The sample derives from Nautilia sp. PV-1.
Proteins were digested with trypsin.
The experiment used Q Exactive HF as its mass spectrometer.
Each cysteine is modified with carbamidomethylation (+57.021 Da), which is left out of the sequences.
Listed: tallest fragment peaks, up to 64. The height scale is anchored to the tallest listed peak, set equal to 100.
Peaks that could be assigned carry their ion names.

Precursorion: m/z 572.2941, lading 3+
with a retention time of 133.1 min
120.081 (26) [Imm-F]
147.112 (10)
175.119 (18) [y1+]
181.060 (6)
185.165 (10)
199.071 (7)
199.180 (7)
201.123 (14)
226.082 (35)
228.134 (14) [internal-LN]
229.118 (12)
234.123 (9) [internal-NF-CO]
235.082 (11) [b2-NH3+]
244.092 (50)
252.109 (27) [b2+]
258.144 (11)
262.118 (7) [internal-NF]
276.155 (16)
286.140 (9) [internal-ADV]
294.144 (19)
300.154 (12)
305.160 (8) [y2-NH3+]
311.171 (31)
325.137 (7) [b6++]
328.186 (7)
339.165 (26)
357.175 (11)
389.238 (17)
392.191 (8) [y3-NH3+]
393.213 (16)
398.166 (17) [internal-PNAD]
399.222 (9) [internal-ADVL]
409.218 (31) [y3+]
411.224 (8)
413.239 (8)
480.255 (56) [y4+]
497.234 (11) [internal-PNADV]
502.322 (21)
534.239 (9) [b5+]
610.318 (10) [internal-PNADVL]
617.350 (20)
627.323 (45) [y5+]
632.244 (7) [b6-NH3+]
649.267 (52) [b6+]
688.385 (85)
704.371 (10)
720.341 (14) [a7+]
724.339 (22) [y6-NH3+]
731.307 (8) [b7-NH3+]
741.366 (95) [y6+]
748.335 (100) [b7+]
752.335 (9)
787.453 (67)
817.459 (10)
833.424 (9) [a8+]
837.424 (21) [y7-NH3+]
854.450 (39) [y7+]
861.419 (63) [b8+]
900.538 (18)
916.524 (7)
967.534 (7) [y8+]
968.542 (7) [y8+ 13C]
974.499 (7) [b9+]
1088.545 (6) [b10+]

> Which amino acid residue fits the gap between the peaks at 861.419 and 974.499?
Delta = 113.080; match: leucine or isoleucine (L/I) (residue mass 113.084).

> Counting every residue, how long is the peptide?
It contains 15 residues.

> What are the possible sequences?
NHPNADVLLNFASFR
Reliability: confident
Further peaks fit a co-eluting peptide: DIVLIDGFPR (2+, m/z 572.82): 229.118 = b2+ | 328.186 = b3+ | 704.371 = y6+ | 817.459 = y7+ | 916.524 = y8+